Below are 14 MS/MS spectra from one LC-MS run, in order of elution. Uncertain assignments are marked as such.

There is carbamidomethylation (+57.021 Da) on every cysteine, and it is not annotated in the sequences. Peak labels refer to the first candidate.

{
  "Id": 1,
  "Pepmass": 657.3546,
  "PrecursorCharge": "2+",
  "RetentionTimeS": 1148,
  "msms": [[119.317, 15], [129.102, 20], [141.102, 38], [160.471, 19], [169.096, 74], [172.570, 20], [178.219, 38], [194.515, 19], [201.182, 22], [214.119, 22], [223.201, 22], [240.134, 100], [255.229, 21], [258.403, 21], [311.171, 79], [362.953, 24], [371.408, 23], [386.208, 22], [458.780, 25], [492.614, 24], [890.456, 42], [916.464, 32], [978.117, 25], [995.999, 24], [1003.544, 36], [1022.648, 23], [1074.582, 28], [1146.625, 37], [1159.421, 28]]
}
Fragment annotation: 129.102 y(1)-H2O+ | 141.102 a(2)+ | 169.096 b(2)+ | 214.119 internal AAA | 240.134 b(3)+ | 311.171 b(4)+ | 890.456 y(7)+ | 1003.544 y(8)+ | 1074.582 y(9)+
Putative IDs:
1. [Delta:H(2)C(2)]-AAAAIEEDNKKK (35%)

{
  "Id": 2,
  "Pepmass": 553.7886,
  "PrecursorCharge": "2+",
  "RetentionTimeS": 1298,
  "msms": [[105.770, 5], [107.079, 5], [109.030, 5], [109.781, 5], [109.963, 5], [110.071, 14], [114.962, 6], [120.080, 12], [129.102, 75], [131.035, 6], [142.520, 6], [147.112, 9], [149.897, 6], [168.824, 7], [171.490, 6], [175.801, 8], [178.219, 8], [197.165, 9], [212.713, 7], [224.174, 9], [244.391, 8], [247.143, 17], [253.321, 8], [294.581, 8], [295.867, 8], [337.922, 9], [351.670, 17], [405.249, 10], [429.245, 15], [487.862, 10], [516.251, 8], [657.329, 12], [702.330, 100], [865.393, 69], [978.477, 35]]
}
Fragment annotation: 224.174 b(2)-H2O+ | 351.670 y(6)++ | 405.249 b(3)+ | 702.330 y(6)+ | 865.393 y(7)+ | 978.477 y(8)+
Putative IDs:
1. KIYPNGGW[Oxidation]R (35%)

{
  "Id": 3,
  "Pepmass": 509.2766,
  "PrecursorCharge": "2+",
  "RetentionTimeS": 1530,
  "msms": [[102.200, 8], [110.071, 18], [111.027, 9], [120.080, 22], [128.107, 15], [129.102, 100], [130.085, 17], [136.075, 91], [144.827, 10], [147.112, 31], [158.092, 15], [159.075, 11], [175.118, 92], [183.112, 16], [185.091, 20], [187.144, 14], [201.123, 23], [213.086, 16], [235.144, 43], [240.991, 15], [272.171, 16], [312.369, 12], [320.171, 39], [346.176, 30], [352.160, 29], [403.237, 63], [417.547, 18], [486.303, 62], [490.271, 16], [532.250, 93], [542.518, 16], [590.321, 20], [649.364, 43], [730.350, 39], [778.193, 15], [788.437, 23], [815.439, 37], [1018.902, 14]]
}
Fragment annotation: 136.075 imm. Y | 158.092 y(1)-NH3+ | 175.118 y(1)+ | 185.091 a(2)+ | 213.086 b(2)+ | 235.144 y(4)-NH3++ | 320.171 internal RY | 352.160 b(3)-NH3+ | 403.237 y(6)++ | 486.303 y(4)+ | 532.250 b(4)+ | 649.364 y(5)+ | 730.350 b(6)+ | 788.437 y(6)-NH3+
Putative IDs:
1. [Delta:H(2)C(2)]-ADRYPTLR (90%)
Intensity explained: 57% | Protein: Outer membrane efflux protein (Fjoh_2941, A5FFR0) | Protein positions: 277-284 | Order not shown by the fragments: A1-D2, P5-T6

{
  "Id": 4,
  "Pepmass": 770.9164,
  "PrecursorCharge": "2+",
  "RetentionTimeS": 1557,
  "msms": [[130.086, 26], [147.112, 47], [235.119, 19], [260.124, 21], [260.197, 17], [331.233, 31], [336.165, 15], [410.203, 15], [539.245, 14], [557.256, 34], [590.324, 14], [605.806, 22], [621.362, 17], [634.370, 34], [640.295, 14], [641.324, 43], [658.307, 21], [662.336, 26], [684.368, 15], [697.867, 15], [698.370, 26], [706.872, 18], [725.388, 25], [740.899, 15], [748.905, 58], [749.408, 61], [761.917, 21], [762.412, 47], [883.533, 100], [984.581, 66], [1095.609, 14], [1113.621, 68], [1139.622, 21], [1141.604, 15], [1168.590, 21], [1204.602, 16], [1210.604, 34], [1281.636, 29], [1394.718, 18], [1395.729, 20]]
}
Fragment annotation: 130.086 y(1)-NH3+ | 147.112 y(1)+ | 260.197 y(2)+ | 331.233 y(3)+ | 410.203 b(4)-H2O+ | 539.245 b(5)-H2O+ | 557.256 b(5)+ | 605.806 b(11)++ | 621.362 y(11)++ | 640.295 b(6)-H2O+ | 641.324 b(12)++ | 658.307 b(6)+ | 697.867 b(13)++ | 761.917 prec-H2O++ | 762.412 prec-NH3++ | 883.533 y(8)+ | 984.581 y(9)+ | 1095.609 y(10)-H2O+ | 1113.621 y(10)+ | 1210.604 b(11)+ | 1281.636 b(12)+ | 1394.718 b(13)+ | 1395.729 b(13)+ iso1
Putative IDs:
1. [Delta:H(2)C(2)]-TGDKETPARLDAIK (85%)
Intensity explained: 63% | Protein: OmpA/MotB domain protein (Fjoh_0697, A5FM39) | Protein positions: 384-397 | Order not shown by the fragments: T1-D3, P7-D11

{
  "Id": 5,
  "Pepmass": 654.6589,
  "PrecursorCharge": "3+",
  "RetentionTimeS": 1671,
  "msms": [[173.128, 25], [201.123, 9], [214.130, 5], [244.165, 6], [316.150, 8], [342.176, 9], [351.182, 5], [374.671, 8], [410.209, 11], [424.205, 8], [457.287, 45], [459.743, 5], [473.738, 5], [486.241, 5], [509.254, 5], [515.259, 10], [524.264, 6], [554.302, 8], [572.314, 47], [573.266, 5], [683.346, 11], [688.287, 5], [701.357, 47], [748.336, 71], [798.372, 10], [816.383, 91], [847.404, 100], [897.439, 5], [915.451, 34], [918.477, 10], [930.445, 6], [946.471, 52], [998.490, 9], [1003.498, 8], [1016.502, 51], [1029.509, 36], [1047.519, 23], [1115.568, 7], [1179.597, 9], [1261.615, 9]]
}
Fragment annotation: 173.128 internal VT-CO | 201.123 internal VT | 214.130 internal GR | 244.165 y(2)+ | 316.150 internal TVD | 342.176 y(6)-H2O++ | 351.182 y(6)++ | 374.671 b(6)++ | 424.205 b(7)++ | 457.287 y(4)+ | 473.738 b(8)++ | 486.241 b(4)+ | 515.259 b(9)-H2O++ | 524.264 b(9)++ | 572.314 y(5)+ | 683.346 y(6)-H2O+ | 701.357 y(6)+ | 748.336 b(6)+ | 798.372 y(7)-H2O+ | 816.383 y(7)+ | 847.404 b(7)+ | 897.439 y(8)-H2O+ | 915.451 y(8)+ | 918.477 a(8)+ | 946.471 b(8)+ | 998.490 y(9)-H2O+ | 1016.502 y(9)+ | 1029.509 b(9)-H2O+ | 1047.519 b(9)+ | 1115.568 y(10)+ | 1261.615 b(11)+
Putative IDs:
1. TNNRFDVVTVDEN[Deamidated]GRPK (99%)
Intensity explained: 93% | Protein: Alpha-2-macroglobulin domain protein (Fjoh_1529, A5FJR3) | Protein positions: 915-931 | Order not shown by the fragments: T1-R4, F5-D6, G14-R15, P16-K17

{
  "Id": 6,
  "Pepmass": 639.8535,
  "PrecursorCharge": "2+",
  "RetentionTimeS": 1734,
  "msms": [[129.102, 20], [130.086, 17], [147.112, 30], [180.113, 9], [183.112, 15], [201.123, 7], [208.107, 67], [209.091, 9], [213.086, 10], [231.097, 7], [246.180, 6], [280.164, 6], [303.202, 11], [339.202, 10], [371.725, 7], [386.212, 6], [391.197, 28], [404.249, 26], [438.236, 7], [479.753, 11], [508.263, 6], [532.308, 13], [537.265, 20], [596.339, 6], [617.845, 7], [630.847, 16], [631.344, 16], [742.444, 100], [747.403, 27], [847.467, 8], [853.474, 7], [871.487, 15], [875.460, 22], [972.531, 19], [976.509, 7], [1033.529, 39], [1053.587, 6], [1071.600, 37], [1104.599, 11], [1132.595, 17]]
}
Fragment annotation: none
Putative IDs: none found

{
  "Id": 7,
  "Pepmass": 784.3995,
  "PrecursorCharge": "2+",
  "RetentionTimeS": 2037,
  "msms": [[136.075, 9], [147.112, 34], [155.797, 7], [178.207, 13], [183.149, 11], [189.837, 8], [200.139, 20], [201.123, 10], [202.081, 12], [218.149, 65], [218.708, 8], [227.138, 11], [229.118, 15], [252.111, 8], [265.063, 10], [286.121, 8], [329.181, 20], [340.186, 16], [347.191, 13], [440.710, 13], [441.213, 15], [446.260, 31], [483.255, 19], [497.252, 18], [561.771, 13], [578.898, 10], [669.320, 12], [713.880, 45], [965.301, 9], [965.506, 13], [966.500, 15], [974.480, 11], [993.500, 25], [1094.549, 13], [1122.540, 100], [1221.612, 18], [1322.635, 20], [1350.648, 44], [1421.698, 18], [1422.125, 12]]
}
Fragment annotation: 147.112 y(1)+ | 200.139 y(2)-H2O+ | 201.123 y(2)-NH3+ | 218.149 y(2)+ | 227.138 a(2)+ | 229.118 internal EV | 329.181 y(3)-H2O+ | 340.186 internal PIE | 347.191 y(3)+ | 440.710 b(7)++ | 446.260 y(4)+ | 497.252 b(8)++ | 561.771 b(9)++ | 669.320 b(5)+ | 713.880 y(12)++ | 965.506 a(8)+ | 993.500 b(8)+ | 1094.549 a(9)+ | 1122.540 b(9)+ | 1221.612 b(10)+ | 1350.648 b(11)+ | 1421.698 b(12)+
Putative IDs:
1. [Delta:H(2)C(2)]-DIREENPIEVEAK (75%)

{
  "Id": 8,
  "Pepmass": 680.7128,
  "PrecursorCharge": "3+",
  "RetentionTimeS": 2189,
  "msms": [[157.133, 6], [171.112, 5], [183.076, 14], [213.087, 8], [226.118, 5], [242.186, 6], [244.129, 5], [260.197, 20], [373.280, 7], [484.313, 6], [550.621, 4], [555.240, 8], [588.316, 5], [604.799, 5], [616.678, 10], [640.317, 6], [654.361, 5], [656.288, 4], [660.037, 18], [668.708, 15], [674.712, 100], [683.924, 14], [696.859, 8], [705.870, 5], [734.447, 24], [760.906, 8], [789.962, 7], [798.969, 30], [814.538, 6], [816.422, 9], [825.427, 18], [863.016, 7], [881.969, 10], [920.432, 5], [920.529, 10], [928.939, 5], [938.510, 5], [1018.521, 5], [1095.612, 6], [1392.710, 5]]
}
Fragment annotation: none
Putative IDs: no reliable match

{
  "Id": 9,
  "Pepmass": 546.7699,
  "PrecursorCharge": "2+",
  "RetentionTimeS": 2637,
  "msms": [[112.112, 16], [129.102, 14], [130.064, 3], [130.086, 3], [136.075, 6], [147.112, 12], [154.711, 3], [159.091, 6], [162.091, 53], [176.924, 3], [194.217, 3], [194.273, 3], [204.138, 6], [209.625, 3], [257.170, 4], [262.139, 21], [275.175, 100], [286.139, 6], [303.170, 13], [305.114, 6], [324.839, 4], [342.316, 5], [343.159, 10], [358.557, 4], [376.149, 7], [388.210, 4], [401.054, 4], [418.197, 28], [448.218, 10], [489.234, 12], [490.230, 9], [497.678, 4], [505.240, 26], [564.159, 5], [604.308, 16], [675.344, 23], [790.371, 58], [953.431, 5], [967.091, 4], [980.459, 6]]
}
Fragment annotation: 112.112 a(1)+ | 129.102 y(1)-H2O+ | 130.086 y(1)-NH3+ | 136.075 imm. Y | 147.112 y(1)+ | 159.091 imm. W | 262.139 y(2)+ | 275.175 a(2)+ | 286.139 internal DAV | 303.170 b(2)+ | 343.159 internal DAVG | 418.197 b(3)+ | 448.218 y(3)+ | 489.234 b(4)+ | 505.240 y(4)+ | 604.308 y(5)+ | 675.344 y(6)+ | 790.371 y(7)+ | 953.431 y(8)+
Putative IDs:
1. [Delta:H(2)C(2)]-LYDAVGWDK (85%)
Intensity explained: 73% | Protein: Cytochrome c, class I (Fjoh_1634, A5FJF1) | Protein positions: 325-333 | Order not shown by the fragments: none

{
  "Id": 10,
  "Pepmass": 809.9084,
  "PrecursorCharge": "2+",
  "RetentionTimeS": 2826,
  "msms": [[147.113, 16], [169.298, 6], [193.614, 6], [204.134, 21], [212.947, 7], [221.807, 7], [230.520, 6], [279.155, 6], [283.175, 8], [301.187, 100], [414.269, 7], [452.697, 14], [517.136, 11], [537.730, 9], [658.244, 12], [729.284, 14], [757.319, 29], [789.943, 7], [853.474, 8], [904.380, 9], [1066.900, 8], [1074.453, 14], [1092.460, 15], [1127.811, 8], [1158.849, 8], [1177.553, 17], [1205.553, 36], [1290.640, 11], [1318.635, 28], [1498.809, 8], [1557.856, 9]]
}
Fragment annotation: 147.113 y(1)+ | 204.134 y(2)+ | 283.175 y(3)-H2O+ | 301.187 y(3)+ | 414.269 y(4)+ | 658.244 b(6)+ | 757.319 b(7)+ | 904.380 b(8)+ | 1074.453 b(10)-H2O+ | 1092.460 b(10)+ | 1177.553 a(11)+ | 1205.553 b(11)+ | 1290.640 a(12)+ | 1318.635 b(12)+
Putative IDs:
1. M[Oxidation]GND[Dehydrated]EIVFTSLIPGK (55%)
2. M[Oxidation]GNDE[Dehydrated]IVFTSLIPGK (25%)
These differ only in where the modification sits.

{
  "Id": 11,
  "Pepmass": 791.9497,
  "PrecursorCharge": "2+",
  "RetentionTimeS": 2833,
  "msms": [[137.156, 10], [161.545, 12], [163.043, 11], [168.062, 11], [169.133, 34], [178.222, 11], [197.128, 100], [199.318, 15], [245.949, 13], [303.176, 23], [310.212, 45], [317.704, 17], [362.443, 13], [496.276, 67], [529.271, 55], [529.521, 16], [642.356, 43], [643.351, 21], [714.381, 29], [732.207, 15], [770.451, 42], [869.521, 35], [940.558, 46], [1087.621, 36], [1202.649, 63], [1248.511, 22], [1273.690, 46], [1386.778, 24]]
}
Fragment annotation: 169.133 a(2)+ | 197.128 b(2)+ | 303.176 y(2)+ | 310.212 b(3)+ | 496.276 b(5)+ | 529.271 y(4)+ | 642.356 y(5)+ | 643.351 b(6)+ | 714.381 b(7)+ | 770.451 y(6)+ | 869.521 y(7)+ | 940.558 y(8)+ | 1087.621 y(9)+ | 1202.649 y(10)+ | 1273.690 y(11)+ | 1386.778 y(12)+
Putative IDs:
1. [Delta:H(2)C(2)]-VALADFAVKLPEQR (90%)
Intensity explained: 81% | Protein: Cytochrome c oxidase, subunit III (Fjoh_1660, A5FJD2) | Protein positions: 165-178 | Order not shown by the fragments: V1-A2, P11-E12, Q13-R14

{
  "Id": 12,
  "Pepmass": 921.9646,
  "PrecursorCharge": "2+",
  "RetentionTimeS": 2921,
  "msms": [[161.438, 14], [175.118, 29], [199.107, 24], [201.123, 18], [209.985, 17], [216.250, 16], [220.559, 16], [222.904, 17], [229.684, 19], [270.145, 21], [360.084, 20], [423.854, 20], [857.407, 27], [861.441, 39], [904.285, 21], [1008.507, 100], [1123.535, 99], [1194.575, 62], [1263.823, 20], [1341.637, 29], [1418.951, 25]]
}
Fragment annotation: 175.118 y(1)+ | 201.123 b(2)+ | 861.441 y(8)+ | 1008.507 y(9)+ | 1123.535 y(10)+ | 1194.575 y(11)+ | 1341.637 y(12)+
Putative IDs:
1. LSLSTFAN[Deamidated]FSAQETLGR (90%)
Intensity explained: 58% | Protein: SusC-like TonB-dependent receptor (Fjoh_0403, A5FMY7) | Protein positions: 413-429 | Order not shown by the fragments: L1-S2, L3-T5, S10-G16

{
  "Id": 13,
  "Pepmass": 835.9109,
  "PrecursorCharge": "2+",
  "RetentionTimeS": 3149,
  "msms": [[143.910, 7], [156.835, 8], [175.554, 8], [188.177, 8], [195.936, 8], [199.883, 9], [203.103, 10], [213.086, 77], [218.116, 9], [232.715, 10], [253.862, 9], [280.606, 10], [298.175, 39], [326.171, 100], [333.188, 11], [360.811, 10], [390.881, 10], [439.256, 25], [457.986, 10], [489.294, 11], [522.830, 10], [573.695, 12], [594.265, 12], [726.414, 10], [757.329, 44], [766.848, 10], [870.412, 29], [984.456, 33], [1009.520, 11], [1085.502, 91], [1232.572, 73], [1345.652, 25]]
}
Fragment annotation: 213.086 b(2)+ | 298.175 a(3)+ | 326.171 b(3)+ | 333.188 y(3)+ | 439.256 b(4)+ | 594.265 y(5)+ | 757.329 y(6)+ | 870.412 y(7)+ | 984.456 y(8)+ | 1085.502 y(9)+ | 1232.572 y(10)+ | 1345.652 y(11)+
Putative IDs:
1. [Delta:H(2)C(2)]-EGLLFTNLYCTGTR (90%)
Intensity explained: 74% | Protein: Sulfatase (Fjoh_5023, A5F9U6) | Protein positions: 312-325 | Order not shown by the fragments: E1-G2, C10-T11, G12-R14

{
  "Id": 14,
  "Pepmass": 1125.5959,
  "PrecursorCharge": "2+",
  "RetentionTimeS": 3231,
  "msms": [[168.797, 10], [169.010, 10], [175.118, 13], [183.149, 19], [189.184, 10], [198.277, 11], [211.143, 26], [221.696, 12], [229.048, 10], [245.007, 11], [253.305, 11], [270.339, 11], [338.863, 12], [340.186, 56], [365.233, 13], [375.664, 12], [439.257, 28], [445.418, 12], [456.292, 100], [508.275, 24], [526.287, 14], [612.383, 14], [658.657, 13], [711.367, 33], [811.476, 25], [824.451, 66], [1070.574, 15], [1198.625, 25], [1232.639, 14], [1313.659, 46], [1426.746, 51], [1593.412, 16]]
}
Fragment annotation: 175.118 y(1)+ | 183.149 a(2)+ | 211.143 b(2)+ | 340.186 b(3)+ | 439.257 b(4)+ | 456.292 y(4)+ | 508.275 b(5)-H2O+ | 526.287 b(5)+ | 612.383 y(6)+ | 711.367 b(7)+ | 811.476 y(8)+ | 824.451 b(8)+ | 1070.574 y(10)+ | 1198.625 y(11)+ | 1313.659 y(12)+ | 1426.746 y(13)+
Putative IDs:
1. [Delta:H(2)C(2)]-LAEVSANIIDQCVAQGVPLAR (90%)
Intensity explained: 75% | Protein: succinate dehydrogenase (Fjoh_0676, A5FM52) | Protein positions: 116-136 | Order not shown by the fragments: L1-A2, A6-N7, C12-V13, A14-Q15, G16-V17, P18-A20

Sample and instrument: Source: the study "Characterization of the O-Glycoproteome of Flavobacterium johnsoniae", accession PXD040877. Biological source: Flavobacterium johnsoniae UW101. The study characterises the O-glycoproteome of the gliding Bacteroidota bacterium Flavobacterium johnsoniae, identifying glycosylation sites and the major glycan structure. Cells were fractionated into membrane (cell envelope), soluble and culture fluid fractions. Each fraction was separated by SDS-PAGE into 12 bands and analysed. Recorded for this sample: strain: UW101; extract: SDS-PAGE gel bands, trypsin digest. The enzyme used for digestion was trypsin. The mass spectrometer was Orbitrap Fusion Lumos.